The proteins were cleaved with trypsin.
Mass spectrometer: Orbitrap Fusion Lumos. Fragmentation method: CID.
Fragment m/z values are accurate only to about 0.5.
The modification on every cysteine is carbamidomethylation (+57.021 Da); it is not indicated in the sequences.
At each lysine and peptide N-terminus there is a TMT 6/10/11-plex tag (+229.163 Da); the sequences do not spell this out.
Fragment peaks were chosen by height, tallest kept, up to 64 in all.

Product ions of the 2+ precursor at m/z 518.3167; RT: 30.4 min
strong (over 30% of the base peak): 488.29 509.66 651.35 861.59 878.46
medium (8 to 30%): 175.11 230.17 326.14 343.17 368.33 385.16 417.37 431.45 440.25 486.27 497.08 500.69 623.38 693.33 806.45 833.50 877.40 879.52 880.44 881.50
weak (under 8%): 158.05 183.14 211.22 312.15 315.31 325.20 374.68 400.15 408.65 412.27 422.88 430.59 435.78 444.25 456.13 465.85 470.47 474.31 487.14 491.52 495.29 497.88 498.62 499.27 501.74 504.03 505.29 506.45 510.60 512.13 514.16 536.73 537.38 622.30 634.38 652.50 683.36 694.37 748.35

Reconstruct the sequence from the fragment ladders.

The precursor at m/z 518.3167, charge 2+, has a neutral mass of 1034.619 Da.

y series | from C-terminus | start H2O + H+ (19.018):
y1 175.11: +156.09 = R
y3 385.16: +210.05 = a gap (could be L/I + P, in either order)
y 693.33: +308.17 = an unread stretch
Delta (MH+ - last y): 342.30 = L/I with the terminal +229.16

b ladder, starting at 1.007 for a proton, read from the N-terminus:
b1 343.17: +342.16 = L/I with the terminal +229.16
b2 400.15: +56.98 = G
b4 651.35: +251.20 = a gap (could be H + N, in either order)
b5 748.35: +97.00 = P
b6 861.59: +113.24 = L/I
From the last b ion to the whole peptide (MH+, less water): 156.03 = R

So far the sequence reads LG[251.20]PLR, with masses in place of the unread parts. I and L are not distinguished.

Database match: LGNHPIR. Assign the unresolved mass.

NH accounts for the 251.20 gap (calc. 251.102).
Calculated mass 1034.619 Da; observed 1034.619 Da.

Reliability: 0.90
Ion assignments:
- y1, 175.11
- y3, 385.16
- y6, 693.33
- b1, 343.17
- b2, 400.15
- b4, 651.35
- b4(2+), 326.14
- b5, 748.35
- b6, 861.59
- b6(2+), 431.45
- y1-NH3, 158.05
- y4-NH3, 505.29
- b4-NH3, 634.38
- a1, 315.31
- a3, 486.27
- a4, 623.38
- a6, 833.50
- precursor-H2O(2+), 509.66
- b4 iso1, 652.50
- y6 iso1, 694.37